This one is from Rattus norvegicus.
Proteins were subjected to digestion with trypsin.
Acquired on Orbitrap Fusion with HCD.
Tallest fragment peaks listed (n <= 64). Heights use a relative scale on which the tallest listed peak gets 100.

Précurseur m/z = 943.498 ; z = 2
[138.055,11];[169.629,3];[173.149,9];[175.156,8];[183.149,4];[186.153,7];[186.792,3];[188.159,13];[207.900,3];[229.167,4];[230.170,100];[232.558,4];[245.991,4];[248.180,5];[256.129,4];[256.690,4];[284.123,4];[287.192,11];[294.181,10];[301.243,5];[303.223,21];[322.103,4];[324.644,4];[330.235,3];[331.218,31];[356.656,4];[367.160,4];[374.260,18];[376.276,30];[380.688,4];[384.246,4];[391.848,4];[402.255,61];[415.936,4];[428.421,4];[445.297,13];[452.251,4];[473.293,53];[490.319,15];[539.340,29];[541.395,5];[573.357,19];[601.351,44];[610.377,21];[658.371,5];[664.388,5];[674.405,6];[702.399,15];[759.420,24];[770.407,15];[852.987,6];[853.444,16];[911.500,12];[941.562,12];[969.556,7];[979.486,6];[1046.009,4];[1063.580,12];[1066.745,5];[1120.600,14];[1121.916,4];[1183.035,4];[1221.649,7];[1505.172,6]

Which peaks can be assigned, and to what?
230.170 cleaved tag, 256.129 int(TGP), 303.223 a1, 331.218 b1, 374.260 a2, 376.276 y1, 384.246 b2-H2O, 402.255 b2, 445.297 a3, 473.293 b3, 539.340 y2, 573.357 a4, 601.351 b4, 610.377 y3, 674.405 a5, 702.399 b5, 759.420 b6, 770.407 y4, 853.444 y5-CH4SO, 911.500 parent-CH4SO(2+), 941.562 a8, 969.556 b8, 1063.580 y7-CH4SO, 1120.600 y8-CH4SO, 1221.649 y9-CH4SO

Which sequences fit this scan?
* [TMT6plex]-TAAQTGPLM[Oxidation]C[Carbamidomethyl]AYK[TMT6plex] - high

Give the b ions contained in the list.
b1, b2, b3, b4, b5, b6 and b8.